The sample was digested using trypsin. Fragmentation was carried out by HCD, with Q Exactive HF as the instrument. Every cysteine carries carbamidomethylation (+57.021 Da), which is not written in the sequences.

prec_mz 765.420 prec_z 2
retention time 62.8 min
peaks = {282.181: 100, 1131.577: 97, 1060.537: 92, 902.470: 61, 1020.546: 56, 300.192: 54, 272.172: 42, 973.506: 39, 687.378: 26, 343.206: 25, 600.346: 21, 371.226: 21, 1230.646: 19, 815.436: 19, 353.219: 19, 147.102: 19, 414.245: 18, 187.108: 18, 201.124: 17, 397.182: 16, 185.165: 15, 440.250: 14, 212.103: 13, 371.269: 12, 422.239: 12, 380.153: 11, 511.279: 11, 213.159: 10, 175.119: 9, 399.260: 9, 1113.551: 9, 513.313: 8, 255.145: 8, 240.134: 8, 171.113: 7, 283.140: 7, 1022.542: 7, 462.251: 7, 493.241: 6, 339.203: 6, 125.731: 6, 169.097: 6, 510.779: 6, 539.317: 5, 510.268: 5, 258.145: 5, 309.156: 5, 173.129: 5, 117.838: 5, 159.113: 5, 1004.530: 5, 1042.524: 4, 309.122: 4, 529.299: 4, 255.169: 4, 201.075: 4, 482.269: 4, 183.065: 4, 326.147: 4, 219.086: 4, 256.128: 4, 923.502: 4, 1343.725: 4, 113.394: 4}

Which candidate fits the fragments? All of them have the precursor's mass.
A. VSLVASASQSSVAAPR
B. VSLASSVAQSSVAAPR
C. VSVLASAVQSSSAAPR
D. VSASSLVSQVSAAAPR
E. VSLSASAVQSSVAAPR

The answer is A, VSLVASASQSSVAAPR. Counting the matched b and y ions gives 17 for A, 13 for B, 11 for C, 7 for D and 12 for E.

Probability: 0.99
Fragment ions:
- 159.113: a2
- 169.097: b2-18
- 171.113: internal VA
- 173.129: internal SL-28
- 175.119: y1
- 185.165: internal LV-28
- 187.108: b2
- 201.124: internal SL
- 213.159: internal LV
- 240.134: internal AAP
- 255.145: y2-17
- 258.145: internal VAS
- 272.172: y2
- 282.181: b3-18
- 300.192: b3
- 339.203: internal VAAP
- 343.206: y3
- 371.226: internal SLVA
- 399.260: b4
- 414.245: y4
- 513.313: y5
- 539.317: b6-18
- 600.346: y6
- 687.378: y7
- 815.436: y8
- 902.470: y9
- 973.506: y10
- 1042.524: y11-18
- 1060.537: y11
- 1131.577: y12
- 1230.646: y13
- 1343.725: y14